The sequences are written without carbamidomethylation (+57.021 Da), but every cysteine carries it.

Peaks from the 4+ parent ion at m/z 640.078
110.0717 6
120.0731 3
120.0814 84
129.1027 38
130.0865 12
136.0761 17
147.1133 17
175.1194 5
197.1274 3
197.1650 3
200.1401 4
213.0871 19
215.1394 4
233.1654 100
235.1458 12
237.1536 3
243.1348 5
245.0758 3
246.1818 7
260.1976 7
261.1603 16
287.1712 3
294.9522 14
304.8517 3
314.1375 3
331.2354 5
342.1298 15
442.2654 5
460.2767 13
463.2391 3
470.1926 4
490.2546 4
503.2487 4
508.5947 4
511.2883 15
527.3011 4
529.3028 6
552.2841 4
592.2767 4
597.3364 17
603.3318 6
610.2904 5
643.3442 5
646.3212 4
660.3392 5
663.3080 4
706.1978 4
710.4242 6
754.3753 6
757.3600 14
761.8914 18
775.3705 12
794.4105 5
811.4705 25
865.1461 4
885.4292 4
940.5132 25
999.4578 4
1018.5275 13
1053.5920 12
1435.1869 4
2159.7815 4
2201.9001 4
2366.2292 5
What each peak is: 110.07 [H immonium]; 120.08 [F immonium]; 129.10 [y1-18]; 130.09 [y1-17]; 147.11 [y1]; 197.13 [int. TL-18]; 200.14 [int. AK]; 213.09 [int. DP]; 215.14 [int. TL]; 233.17 [a2]; 243.13 [int. IE]; 245.08 [int. DE]; 260.20 [y2]; 261.16 [b2]; 287.17 [int. SAK]; 331.24 [y3]; 342.13 [int. PDE]; 442.27 [y4-18]; 460.28 [y4]; 470.19 [int. PDEQ]; 527.30 [y9^2]; 597.34 [y5]; 710.42 [y6]; 761.89 [y13^2]; 811.47 [y7]; 940.51 [y8]; 1053.59 [y9]
Ranking:
1) FIESAKIMDPDEQLETLHEALK: 99%
Modifications: none
Chemical formula: C113H181N27O38S
Theoretical neutral mass: 2556.2782 Da
Matched intensity: 67%
Bonds covered: 11 of 21
Protein: N-chimaerin (CHN1, P15882)
Residues: 363-384
Protein's organism: Homo sapiens
Neutral mass: 2556.283 Da

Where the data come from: The specimen is from Homo sapiens. Proteins were cut into peptides with trypsin. The data were collected using HCD fragmentation.